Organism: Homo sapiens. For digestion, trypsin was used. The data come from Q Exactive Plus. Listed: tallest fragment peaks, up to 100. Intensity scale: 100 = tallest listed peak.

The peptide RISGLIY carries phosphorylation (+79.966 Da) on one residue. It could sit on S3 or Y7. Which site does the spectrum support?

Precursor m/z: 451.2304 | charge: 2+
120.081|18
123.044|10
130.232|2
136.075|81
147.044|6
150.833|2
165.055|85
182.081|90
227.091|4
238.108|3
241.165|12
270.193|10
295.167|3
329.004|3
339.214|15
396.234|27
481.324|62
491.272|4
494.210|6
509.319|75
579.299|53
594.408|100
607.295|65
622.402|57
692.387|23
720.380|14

Putting the modification on S3 matches y1 at 182.081, b5 at 607.295 and b6 at 720.380; putting it on Y7 does not. The modification is located at S3, i.e. RIS[Phospho]GLIY.

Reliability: very strong, 99%
Annotation: 182.081 y1 +Y, 295.167 y2 +I, 270.193 b2 +RI, 494.210 b4 +S[Phospho]G, 607.295 b5 +L, 720.380 b6 +I, 339.214 b3-H3PO4, 396.234 b4-H3PO4, 509.319 b5-H3PO4, 622.402 b6-H3PO4, 579.299 a5, 692.387 a6, 136.075 imm(Y)